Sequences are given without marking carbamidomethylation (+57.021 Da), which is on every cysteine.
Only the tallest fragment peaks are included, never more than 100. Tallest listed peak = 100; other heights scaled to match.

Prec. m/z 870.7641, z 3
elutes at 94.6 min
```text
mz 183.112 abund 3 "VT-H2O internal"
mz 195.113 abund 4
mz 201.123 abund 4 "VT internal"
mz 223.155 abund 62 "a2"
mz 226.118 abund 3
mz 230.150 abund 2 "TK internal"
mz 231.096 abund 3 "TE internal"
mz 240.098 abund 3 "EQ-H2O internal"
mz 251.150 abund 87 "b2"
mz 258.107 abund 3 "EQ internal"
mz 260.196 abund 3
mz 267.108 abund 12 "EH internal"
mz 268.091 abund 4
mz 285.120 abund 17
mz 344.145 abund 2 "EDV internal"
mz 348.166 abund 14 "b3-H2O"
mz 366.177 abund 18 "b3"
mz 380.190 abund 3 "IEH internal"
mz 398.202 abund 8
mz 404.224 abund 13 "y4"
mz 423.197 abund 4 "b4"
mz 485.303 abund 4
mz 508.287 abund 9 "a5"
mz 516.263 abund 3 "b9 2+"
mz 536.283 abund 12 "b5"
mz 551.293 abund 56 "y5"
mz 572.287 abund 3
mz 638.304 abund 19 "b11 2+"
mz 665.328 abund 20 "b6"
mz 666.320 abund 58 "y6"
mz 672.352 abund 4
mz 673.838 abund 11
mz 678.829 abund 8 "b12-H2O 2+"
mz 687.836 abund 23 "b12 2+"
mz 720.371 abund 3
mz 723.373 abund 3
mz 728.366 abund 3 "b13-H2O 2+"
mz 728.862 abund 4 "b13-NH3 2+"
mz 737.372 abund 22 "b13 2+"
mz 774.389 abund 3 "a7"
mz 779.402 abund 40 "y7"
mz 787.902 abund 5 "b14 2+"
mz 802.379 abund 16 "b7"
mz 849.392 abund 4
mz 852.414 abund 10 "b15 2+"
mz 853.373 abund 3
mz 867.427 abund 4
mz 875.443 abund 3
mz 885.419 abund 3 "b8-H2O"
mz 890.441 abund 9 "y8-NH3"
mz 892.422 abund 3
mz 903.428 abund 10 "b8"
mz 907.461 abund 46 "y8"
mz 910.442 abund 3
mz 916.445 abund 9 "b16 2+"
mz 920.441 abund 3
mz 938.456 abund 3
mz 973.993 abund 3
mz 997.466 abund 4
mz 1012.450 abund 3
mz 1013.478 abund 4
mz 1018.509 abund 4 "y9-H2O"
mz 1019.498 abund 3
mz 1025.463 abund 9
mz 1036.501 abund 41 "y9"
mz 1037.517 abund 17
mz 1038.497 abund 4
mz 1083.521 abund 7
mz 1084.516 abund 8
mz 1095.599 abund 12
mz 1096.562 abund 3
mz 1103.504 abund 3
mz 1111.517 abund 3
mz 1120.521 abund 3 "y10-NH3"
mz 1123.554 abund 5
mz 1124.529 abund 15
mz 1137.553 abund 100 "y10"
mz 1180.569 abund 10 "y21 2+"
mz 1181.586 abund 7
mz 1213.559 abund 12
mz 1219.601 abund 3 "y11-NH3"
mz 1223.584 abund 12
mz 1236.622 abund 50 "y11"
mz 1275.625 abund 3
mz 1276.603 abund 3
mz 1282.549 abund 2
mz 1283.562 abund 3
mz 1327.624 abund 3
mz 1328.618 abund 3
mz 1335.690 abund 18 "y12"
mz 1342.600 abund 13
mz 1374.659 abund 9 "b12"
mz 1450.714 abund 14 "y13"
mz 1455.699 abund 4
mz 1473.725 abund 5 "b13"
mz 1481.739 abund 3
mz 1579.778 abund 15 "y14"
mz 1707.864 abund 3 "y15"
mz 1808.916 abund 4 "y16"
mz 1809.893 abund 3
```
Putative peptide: HLDGIEHTKEDVVTEQIDFSAAR (secure, 99%)
Calculated mass: 2609.2722 Da | Precursor error: -0.6 ppm | Neutral mass: 2609.270 Da

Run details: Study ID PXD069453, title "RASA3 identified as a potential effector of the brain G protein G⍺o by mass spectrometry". Species: Mus musculus. Conditions of this sample: material: whole brain lysate immunoprecipitate; treatment: anti-Gαo IP, GTPγS; dose: 100 µM nucleotide; extract: gel plug in-gel tryptic digest. The digest was prepared with trypsin. Fragmentation by HCD; spectra measured on Q Exactive Plus.